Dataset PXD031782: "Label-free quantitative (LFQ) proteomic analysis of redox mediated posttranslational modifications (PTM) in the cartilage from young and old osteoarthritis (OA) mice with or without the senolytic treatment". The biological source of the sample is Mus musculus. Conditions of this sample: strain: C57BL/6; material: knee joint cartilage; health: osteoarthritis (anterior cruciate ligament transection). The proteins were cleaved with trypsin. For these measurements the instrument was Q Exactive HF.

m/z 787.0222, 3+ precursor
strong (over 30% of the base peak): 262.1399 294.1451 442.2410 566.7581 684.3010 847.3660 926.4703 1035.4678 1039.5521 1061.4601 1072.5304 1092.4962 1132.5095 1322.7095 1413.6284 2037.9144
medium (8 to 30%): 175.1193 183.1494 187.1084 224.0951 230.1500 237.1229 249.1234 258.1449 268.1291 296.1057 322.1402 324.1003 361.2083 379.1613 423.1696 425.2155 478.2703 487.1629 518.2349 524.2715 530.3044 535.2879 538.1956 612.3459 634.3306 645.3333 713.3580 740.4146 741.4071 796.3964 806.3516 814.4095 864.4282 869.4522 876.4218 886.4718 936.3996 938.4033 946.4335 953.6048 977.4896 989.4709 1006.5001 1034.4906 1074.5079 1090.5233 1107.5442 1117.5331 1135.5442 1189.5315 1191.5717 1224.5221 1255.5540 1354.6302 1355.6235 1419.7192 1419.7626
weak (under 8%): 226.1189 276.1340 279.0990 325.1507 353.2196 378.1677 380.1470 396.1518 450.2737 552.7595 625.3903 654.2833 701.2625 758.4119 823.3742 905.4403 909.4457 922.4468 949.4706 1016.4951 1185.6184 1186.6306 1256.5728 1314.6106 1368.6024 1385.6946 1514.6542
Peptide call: (cam)-TYGVRPSSETYDVYC(cam)YVDK
Match confidence: possible, 40%
Precursor neutral mass: 2358.045 Da
Annotated peaks: 262.14 -> y(2), 361.21 -> y(3), 524.27 -> y(4), 684.30 -> y(5), 847.37 -> y(6), 946.43 -> y(7), 1061.46 -> y(8), 1224.52 -> y(9), 2037.91 -> y(17), 322.14 -> b(2), 379.16 -> b(3), 634.33 -> b(5), 905.44 -> b(8), 1034.49 -> b(9), 1135.54 -> b(10), 1413.63 -> b(12), 654.28 -> y(10)-H2O++, 1117.53 -> b(10)-H2O, 294.15 -> a(2), 1006.50 -> a(9), 1107.54 -> a(10), 378.17 -> YDV internal, 380.15 -> TYD internal, 423.17 -> VYC(cam) internal, 487.16 -> YC(cam)Y internal, 538.20 -> DVYC(cam) internal